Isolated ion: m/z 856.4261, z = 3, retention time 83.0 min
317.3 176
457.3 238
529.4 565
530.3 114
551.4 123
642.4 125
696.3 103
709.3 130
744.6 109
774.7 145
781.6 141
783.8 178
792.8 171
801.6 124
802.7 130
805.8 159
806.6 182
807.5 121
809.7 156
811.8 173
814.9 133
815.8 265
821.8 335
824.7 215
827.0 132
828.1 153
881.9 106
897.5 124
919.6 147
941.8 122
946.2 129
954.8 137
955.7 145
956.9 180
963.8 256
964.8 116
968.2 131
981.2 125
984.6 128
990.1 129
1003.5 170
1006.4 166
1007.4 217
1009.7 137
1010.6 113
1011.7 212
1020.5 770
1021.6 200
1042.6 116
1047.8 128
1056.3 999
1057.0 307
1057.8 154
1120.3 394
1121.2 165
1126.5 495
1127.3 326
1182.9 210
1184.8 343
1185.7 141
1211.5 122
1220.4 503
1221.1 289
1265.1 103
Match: KAEGAPSQQSPTTELTNYLPDLGK with a sodium ion in place of a proton (+21.982 Da) (unlocalised)
Estimated probability: 0.90
From protein: Protein p97 cilium adhesin (P97, Q601L9) | Residues: 1018-1041 | Taxon: Mesomycoplasma hyopneumoniae
Peaks accounted for:
1056.3: y19^2
1020.5: y9
529.4: y5
1220.4: y23^2
1126.5: b21^2
1120.3: y21^2
1184.8: y22^2
963.8: b18^2 or y17^2
457.3: b5
1182.9: b22^2
1021.6: y9 isotope
317.3: y3
792.8: y14^2
919.6: y8
774.7: b15^2
984.6: b10
642.4: y6 or b13^2
897.5: b9
530.3: y5 isotope

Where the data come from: Organisms in this study: Mesomycoplasma hyopneumoniae 232 and Mycoplasma feriruminatoris. Sample conditions: strain: 232; material: cells; medium: Hayflick medium without glucose with 0.5% sodium pyruvate; time: 48 h growth. Protease used: trypsin. The measurements used LTQ Orbitrap Velos as the mass spectrometer and CID for fragmentation. Fragment tolerance: 0.5 m/z.